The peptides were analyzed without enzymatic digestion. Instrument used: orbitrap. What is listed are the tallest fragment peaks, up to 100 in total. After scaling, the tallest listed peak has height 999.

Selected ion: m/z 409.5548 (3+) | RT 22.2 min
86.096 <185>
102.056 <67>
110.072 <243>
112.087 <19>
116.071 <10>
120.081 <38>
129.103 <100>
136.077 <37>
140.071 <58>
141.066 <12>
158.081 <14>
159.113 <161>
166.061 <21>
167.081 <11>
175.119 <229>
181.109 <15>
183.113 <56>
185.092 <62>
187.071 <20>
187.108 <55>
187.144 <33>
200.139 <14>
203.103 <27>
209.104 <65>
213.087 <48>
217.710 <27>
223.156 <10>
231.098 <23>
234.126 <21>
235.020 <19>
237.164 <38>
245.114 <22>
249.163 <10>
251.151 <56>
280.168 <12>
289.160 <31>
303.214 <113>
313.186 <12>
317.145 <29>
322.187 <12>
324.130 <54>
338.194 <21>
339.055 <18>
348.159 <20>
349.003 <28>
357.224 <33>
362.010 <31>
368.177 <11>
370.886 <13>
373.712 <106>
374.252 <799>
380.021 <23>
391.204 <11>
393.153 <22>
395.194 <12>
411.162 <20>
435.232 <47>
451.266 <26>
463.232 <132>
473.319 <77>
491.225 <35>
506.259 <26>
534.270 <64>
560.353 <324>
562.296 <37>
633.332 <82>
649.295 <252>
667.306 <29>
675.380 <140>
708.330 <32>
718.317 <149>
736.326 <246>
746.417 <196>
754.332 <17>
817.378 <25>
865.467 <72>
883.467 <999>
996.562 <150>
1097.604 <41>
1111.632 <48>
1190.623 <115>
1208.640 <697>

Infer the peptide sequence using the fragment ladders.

Charge 3+ and m/z 409.5548 put the neutral mass of the precursor at 1225.643 Da.

y series, reading in from the C-terminus, initial value water plus a proton (19.018):
y1 175.119: +156.101 = R
y2 303.214: +128.095 = K
y3 374.252: +71.038 = A
y4 473.319: +99.067 = V
y5 560.353: +87.034 = S
y6 675.380: +115.027 = D
y7 746.417: +71.037 = A
y9 996.562: +250.145 = a gap that fits H + L/I (order open)
y10 1097.604: +101.042 = T
Taking the last y ion from MH+ leaves 129.05 = E

b ions in order from the N-terminus, measured from a proton (1.007):
b2 231.098: +230.091 = a gap that fits E + T, or M + V (order open)
b 667.306: +436.208 = unidentified residues
b 754.332: +87.026 = S

Combined: ET[gap 250.145]ADSVAKR. These steps give only the mass of each gap.

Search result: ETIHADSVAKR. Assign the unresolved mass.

250.145 Da is IH, whose residues add up to 250.143.
The whole peptide comes to 1225.641 Da, against 1225.643 measured.

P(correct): 0.99
Matched peaks:
imm(L/I): 86.10
a1: 102.06
imm(H): 110.07
imm(R-NH3): 112.09
internal SV-CO: 159.11
y1: 175.12
internal HA-CO: 181.11
internal AD: 187.07
internal SV: 187.11
internal AK: 200.14
a2: 203.10
internal HA: 209.10
b2-H2O: 213.09
internal IH-CO: 223.16
b2: 231.10
y4^2: 237.16
internal IH: 251.15
y2: 303.21
internal IHA: 322.19
internal HAD: 324.13
y6^2: 338.19
y3-NH3: 357.22
y7^2: 373.71
y3: 374.25
internal HADS: 411.16
b4-H2O: 463.23
y4: 473.32
b5-H2O: 534.27
y5: 560.35
b6-H2O: 649.30
b6: 667.31
y6: 675.38
b7-H2O: 736.33
y7: 746.42
b7: 754.33
y8-H2O: 865.47
y9: 996.56
y10: 1097.60